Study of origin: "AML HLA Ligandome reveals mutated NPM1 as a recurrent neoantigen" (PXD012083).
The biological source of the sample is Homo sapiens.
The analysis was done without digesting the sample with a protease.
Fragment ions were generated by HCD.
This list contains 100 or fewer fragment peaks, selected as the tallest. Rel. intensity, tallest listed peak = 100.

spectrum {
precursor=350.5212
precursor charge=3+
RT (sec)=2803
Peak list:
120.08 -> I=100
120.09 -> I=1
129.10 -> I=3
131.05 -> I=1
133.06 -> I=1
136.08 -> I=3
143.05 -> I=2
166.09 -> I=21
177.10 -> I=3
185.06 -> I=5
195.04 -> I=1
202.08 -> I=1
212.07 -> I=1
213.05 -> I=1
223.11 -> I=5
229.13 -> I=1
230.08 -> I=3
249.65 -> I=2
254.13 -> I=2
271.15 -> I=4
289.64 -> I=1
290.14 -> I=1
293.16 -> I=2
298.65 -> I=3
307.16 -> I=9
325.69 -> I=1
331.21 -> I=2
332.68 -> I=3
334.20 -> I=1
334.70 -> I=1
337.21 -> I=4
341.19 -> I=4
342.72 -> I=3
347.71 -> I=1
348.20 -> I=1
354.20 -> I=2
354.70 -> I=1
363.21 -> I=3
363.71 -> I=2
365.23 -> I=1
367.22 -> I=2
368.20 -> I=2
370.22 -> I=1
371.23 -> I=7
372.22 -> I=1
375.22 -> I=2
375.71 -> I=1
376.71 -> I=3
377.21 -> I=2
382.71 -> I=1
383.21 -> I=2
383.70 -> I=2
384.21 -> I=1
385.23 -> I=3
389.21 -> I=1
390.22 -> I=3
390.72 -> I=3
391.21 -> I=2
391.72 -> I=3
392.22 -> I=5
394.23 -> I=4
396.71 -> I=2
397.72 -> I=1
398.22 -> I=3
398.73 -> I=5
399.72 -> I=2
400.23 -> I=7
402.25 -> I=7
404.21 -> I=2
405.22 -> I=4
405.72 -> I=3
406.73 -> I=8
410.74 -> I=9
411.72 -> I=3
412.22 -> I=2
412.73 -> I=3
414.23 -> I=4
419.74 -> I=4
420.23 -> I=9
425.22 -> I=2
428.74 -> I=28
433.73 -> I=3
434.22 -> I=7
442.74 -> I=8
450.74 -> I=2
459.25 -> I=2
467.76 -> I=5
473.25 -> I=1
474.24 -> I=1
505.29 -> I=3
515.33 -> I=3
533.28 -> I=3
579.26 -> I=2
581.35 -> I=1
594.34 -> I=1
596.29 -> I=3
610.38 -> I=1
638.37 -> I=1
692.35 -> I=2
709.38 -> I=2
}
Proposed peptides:
  DNARRLTGF - very high, 99%
Modified residues: none; Chemical formula: C44H72N16O14; Theoretical neutral mass: 1048.5414 Da; Error: +0.4 ppm; Protein match: Glutamine synthetase (GLUL, P15104)
Fragment matches:
imm(F)	120.08
y1	166.09
a2	202.08
b2-H2O	212.07
b2-NH3	213.05
y2	223.11
b2	230.08
b5-NH3 2+	298.65
b5 2+	307.16
b6-H2O 2+	354.70
b6 2+	363.71
b7-H2O 2+	405.22
b7-NH3 2+	405.72
y7 2+	410.74
b7 2+	414.23
b8-H2O 2+	433.73
b8-NH3 2+	434.22
b8 2+	442.74
y8-NH3 2+	459.25
y8 2+	467.76
b5-NH3	596.29
b6-NH3	709.38